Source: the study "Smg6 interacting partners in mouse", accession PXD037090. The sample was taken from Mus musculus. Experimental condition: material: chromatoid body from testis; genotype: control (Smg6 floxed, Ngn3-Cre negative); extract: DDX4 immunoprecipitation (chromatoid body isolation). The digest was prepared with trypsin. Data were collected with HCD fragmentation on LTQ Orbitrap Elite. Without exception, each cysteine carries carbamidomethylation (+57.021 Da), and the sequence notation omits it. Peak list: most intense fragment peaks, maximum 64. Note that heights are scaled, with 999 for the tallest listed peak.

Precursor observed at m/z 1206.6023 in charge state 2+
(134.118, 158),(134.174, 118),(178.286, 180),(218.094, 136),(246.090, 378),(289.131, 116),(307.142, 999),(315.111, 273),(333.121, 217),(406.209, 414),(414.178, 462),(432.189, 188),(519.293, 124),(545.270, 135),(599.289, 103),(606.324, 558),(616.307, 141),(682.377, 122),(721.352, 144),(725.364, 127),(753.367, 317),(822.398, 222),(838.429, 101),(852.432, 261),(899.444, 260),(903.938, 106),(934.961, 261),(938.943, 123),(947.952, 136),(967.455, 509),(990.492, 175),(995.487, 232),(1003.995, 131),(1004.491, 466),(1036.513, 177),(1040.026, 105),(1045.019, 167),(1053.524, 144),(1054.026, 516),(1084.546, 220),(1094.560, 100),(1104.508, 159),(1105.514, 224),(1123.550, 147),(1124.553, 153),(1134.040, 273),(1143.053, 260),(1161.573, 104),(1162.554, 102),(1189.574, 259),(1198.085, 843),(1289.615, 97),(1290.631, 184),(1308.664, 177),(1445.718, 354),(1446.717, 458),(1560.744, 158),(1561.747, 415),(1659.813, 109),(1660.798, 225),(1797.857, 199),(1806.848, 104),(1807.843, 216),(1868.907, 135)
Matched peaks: 218.094: a2, 246.090: b2, 289.131: y2-H2O, 307.142: y2, 315.111: b3-H2O, 333.121: b3, 406.209: y3, 414.178: b4-H2O, 432.189: b4, 519.293: y4, 545.270: b5, 599.289: b6-NH3, 606.324: y5, 616.307: b6, 721.352: y6, 753.367: b7, 822.398: y7, 852.432: b8, 903.938: b17++, 938.943: b18-NH3++, 967.455: b9, 995.487: b19-NH3++, 1003.995: b19++, 1036.513: y9, 1045.019: b20-NH3++, 1053.524: b20++, 1104.508: b10, 1123.550: y10, 1124.553: b21-H2O++, 1198.085: p-NH3++, 1289.615: b12, 1308.664: y12, 1445.718: y13, 1446.717: y13 isotope, 1560.744: y14, 1659.813: y15, 1806.848: b17, 1807.843: b17 isotope
Match: NMSVIAHVDHGKSTLTDSLVCK
Est. probability: 0.99
PTMs: only the fixed ones
Formula: C101H170N30O34S2
Explained intensity: 64%